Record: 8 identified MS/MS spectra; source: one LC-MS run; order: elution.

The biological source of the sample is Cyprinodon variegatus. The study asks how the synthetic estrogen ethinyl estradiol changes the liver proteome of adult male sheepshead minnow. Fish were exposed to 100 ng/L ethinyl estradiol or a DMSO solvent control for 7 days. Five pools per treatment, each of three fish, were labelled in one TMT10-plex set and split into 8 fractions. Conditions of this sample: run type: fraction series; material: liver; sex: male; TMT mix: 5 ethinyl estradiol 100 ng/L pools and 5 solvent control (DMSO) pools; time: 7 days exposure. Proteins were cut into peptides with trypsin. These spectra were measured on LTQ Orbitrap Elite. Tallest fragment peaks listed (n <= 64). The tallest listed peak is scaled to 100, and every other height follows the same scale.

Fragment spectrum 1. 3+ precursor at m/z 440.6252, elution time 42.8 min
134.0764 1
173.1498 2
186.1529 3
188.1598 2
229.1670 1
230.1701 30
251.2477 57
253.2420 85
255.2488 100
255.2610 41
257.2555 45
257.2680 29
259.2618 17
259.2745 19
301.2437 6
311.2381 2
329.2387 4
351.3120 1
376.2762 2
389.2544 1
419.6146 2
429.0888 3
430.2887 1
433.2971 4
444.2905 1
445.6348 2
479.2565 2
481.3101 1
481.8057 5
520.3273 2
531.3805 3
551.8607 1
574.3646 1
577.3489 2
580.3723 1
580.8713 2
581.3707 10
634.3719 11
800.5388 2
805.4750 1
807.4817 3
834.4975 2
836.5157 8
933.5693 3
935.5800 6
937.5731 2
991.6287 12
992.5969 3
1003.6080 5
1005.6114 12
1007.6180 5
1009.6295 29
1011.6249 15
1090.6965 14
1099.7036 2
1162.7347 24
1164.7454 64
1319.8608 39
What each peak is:
ion	m/z
y1	376.28
y2	433.30
y3	520.33
y4	577.35
y5	634.37
y6	991.63
b1	329.24
b4	800.54
b5++	444.29
a1	301.24
prec	1319.86
cleaved tag	230.17
Proposed sequence: [TMT6plex]-VK[TMT6plex]GGSGK[TMT6plex]
How sure: 0.90
Alternative assignments: none close

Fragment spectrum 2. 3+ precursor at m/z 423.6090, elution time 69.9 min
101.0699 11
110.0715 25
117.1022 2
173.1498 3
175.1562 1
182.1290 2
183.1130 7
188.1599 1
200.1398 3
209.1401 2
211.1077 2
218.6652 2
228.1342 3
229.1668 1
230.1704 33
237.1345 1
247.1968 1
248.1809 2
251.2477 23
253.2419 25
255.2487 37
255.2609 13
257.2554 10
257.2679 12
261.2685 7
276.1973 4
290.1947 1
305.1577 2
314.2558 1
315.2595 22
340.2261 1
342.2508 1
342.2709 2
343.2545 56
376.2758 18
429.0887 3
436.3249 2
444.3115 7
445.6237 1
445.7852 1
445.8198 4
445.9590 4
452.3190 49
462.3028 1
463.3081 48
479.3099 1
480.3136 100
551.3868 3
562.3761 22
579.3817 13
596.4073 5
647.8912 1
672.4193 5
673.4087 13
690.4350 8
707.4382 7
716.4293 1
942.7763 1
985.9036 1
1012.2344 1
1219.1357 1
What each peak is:
ion	m/z
y1	376.28
y2	463.31
y3	562.38
y4	690.44
b1	343.25
b2	480.31
b3	579.38
b3++	290.19
b4	707.44
y4-H2O	672.42
y4-NH3	673.41
b2-H2O	462.30
a1	315.26
a2	452.32
a3	551.39
internal VQ-CO	200.14
internal HV-CO	209.14
internal VQ	228.13
internal HV	237.13
Imm-Q	101.07
Imm-H	110.07
cleaved tag	230.17
Proposed sequence: [TMT6plex]-IHVQVSK[TMT6plex]
How sure: 0.99
Alternative assignments: none close

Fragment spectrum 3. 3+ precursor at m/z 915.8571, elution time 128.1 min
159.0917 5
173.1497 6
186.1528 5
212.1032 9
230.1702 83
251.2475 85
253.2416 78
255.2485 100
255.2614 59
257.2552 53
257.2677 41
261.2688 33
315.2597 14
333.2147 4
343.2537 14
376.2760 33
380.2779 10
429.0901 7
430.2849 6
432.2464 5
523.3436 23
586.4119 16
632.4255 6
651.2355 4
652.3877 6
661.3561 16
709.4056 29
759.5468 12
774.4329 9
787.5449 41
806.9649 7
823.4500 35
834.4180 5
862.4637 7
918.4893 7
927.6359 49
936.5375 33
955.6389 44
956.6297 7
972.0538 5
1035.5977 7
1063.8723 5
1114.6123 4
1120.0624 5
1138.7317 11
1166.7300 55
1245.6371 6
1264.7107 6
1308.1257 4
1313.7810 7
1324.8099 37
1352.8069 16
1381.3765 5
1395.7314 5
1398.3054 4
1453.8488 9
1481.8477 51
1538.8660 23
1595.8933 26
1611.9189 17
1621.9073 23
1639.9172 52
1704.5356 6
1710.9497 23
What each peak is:
ion	m/z
y1	376.28
y2	523.34
y3	652.39
y4	709.41
y5	823.45
y6	936.54
y7	1035.60
y10	1264.71
b1	343.25
b2	430.28
b3	787.54
b5	955.64
b7	1166.73
b8	1352.81
b9	1481.85
b10	1538.87
b11	1639.92
b12	1710.95
b11-H2O	1621.91
a1	315.26
a3	759.55
a5	927.64
a7	1138.73
a8	1324.81
a9	1453.85
a11	1611.92
Imm-W	159.09
cleaved tag	230.17
Proposed sequence: [TMT6plex]-ISK[TMT6plex]PAPNWEGTAVINGEFK[TMT6plex]
How sure: 0.99
Alternative assignments: none close

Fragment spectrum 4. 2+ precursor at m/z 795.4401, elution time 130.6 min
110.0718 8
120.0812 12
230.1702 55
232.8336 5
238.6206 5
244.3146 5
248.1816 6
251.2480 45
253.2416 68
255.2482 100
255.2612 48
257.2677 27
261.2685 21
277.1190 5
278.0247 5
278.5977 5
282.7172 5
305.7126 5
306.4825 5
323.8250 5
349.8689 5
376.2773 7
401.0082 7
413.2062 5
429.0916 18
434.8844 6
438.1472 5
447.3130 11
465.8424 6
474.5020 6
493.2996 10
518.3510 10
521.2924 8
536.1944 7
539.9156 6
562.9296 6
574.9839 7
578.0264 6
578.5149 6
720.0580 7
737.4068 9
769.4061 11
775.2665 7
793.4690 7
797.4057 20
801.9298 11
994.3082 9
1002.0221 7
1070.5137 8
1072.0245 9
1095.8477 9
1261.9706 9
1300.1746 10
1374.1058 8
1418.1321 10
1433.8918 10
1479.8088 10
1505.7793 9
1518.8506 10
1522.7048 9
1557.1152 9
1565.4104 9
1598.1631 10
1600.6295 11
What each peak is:
ion	m/z
y1	376.28
y2	447.31
y3	518.35
b3	521.29
b5	797.41
a3	493.30
a5	769.41
Imm-F	120.08
cleaved tag	230.17
Proposed sequence: [TMT6plex]-SGFFEFQAAK[TMT6plex]
How sure: 0.90
Alternative assignments: none close

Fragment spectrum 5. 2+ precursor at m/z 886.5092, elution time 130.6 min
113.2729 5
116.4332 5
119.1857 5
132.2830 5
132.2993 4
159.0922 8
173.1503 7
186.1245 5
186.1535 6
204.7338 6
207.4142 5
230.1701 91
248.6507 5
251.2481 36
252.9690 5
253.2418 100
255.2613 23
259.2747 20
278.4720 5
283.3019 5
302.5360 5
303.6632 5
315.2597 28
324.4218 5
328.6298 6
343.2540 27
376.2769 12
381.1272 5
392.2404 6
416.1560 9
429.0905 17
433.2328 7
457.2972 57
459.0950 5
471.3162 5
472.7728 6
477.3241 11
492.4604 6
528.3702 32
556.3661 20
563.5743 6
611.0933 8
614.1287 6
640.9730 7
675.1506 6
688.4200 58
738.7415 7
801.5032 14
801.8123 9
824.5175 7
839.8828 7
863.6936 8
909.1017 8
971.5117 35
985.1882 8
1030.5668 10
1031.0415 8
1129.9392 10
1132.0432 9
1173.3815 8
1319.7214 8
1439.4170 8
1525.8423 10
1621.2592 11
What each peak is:
ion	m/z
y1	376.28
y2	477.32
y4	688.42
y5	801.50
y8	1030.57
b1	343.25
b2	457.30
b3	556.37
b7	971.51
a1	315.26
a3	528.37
internal WGGD	416.16
Imm-W	159.09
cleaved tag	230.17
Proposed sequence: [TMT6plex]-INVWGGDLPNTK[TMT6plex]
How sure: 0.99
Alternative assignments: none close

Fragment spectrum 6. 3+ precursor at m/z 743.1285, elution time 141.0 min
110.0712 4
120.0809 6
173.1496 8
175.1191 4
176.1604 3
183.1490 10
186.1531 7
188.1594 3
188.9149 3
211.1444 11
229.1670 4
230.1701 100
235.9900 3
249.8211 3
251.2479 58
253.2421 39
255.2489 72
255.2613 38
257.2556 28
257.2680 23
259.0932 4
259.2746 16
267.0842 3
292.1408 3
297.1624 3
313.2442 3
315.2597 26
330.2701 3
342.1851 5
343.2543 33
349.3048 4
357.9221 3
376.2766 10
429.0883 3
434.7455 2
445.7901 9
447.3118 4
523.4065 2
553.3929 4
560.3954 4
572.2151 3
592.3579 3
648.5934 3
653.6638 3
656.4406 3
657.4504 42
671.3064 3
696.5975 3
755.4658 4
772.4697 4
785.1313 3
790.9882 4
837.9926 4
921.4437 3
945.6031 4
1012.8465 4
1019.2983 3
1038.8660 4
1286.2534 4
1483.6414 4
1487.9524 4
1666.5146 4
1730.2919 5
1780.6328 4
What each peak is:
ion	m/z
y1	376.28
y2	447.31
y3	560.40
y4	657.45
y10++	772.47
y11++	837.99
b1	343.25
b3	553.39
b5	755.47
a1	315.26
cleaved tag	230.17
Proposed sequence: [TMT6plex]-LPLMAEEISK[TMT6plex]PLAK[TMT6plex]
How sure: 0.99
Alternative assignments: none close

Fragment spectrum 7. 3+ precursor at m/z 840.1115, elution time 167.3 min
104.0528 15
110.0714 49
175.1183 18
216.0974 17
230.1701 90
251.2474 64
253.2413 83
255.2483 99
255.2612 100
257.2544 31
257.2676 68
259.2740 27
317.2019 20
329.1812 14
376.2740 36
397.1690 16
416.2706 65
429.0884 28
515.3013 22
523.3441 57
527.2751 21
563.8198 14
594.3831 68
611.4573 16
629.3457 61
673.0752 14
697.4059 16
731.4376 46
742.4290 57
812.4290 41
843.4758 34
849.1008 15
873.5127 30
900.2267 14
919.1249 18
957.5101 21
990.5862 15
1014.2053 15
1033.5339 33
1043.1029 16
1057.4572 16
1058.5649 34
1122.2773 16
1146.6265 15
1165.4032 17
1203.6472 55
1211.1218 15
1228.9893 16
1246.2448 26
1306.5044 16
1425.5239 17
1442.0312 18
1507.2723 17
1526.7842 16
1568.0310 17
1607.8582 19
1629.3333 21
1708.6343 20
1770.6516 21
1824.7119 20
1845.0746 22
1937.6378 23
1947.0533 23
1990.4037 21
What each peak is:
ion	m/z
y1	175.12
y8	873.51
y9	1033.53
y10	1146.63
y11	1203.65
b1	317.20
b2	416.27
b5	697.41
b6	812.43
Imm-M	104.05
cleaved tag	230.17
Proposed sequence: [TMT6plex]-SVPPSDTGTMLGLC[Carbamidomethyl]ASVQSLIR
How sure: 0.90
Alternative assignments: none close
Probably mixed in: [TMT6plex]-GIDNLTNTLSSLSELHAFK[TMT6plex] (3+, m/z 840.14): y1 376.27, b3 515.30, y2 523.34, y3 594.38, b4 629.35, y4 731.44, b5 742.43, b6 843.48, b8 1058.56

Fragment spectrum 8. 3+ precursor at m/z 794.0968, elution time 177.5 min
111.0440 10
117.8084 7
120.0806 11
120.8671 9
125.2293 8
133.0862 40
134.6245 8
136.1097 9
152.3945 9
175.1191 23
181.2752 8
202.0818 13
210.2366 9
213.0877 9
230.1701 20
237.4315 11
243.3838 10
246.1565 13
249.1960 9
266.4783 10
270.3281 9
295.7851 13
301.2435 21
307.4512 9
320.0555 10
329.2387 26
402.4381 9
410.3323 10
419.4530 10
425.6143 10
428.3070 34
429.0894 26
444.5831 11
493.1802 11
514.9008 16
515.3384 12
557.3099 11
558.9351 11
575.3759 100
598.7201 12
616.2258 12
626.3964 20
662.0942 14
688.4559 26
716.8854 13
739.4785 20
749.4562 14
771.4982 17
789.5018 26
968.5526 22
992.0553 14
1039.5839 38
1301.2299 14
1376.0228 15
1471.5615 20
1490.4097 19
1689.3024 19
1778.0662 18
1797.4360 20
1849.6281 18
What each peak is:
ion	m/z
y1	175.12
y2	246.16
b1	329.24
b2	428.31
b3	575.38
b4	688.46
b5	789.50
y6-CH4SO	626.40
y7-CH4SO	739.48
y9-CH4SO	968.55
y10-CH4SO	1039.58
b5-H2O	771.50
a1	301.24
Imm-F	120.08
cleaved tag	230.17
Proposed sequence: [TMT6plex]-VVFLTNSGTEANDLAM[Oxidation]LIAR
How sure: 0.90
Alternative assignments: none close